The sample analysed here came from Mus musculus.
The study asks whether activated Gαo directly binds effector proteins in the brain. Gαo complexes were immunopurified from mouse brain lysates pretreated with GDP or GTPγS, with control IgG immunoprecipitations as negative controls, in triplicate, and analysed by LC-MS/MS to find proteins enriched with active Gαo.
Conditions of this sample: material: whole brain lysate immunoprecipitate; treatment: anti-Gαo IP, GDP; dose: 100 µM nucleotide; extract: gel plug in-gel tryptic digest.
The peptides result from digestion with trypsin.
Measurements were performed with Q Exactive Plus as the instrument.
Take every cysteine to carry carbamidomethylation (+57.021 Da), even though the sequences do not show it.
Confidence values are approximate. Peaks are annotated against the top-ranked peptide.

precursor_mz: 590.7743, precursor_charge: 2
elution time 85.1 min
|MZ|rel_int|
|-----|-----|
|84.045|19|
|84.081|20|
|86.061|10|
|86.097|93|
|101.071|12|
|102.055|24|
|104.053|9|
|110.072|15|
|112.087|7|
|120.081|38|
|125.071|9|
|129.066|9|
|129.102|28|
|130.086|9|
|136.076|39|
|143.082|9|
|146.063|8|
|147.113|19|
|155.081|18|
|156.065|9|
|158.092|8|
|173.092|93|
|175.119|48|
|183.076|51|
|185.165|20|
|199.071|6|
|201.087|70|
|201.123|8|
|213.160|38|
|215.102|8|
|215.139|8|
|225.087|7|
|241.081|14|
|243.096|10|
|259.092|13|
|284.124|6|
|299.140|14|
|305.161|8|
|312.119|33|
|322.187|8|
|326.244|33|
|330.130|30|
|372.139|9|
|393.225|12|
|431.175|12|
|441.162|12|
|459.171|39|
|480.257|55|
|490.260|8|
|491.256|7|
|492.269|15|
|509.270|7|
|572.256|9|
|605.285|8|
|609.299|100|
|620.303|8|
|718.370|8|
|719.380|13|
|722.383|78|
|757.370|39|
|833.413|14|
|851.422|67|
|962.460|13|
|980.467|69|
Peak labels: 175.119 (y1), 322.187 (y2), 393.225 (y3), 480.257 (y4), 609.299 (y5), 722.383 (y6), 851.422 (y7), 980.467 (y8), 201.087 (b2), 330.130 (b3), 459.171 (b4), 572.256 (b5), 158.092 (y1-17), 305.161 (y2-17), 833.413 (y7-18), 962.460 (y8-18), 183.076 (b2-18), 312.119 (b3-18), 441.162 (b4-18), 86.061 (a1), 173.092 (a2), 431.175 (a4), 241.081 (internal EE-18), 259.092 (internal EE), 84.045 (immonium E-18), 86.097 (immonium L/I), 102.055 (immonium E), 112.087 (immonium R-17), 120.081 (immonium F)
ID: [Delta:H(2)C(2)]-SSEEIESAFR
Confidence: 85%
Other possibilities: something unlisted (15%)
Modified residues: an acetaldehyde adduct on the N-terminus
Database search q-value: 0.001
Protein: Spectrin alpha chain, non-erythrocytic 1 (Sptan1, P16546)
Protein positions: 2405-2414
Organism: Mus musculus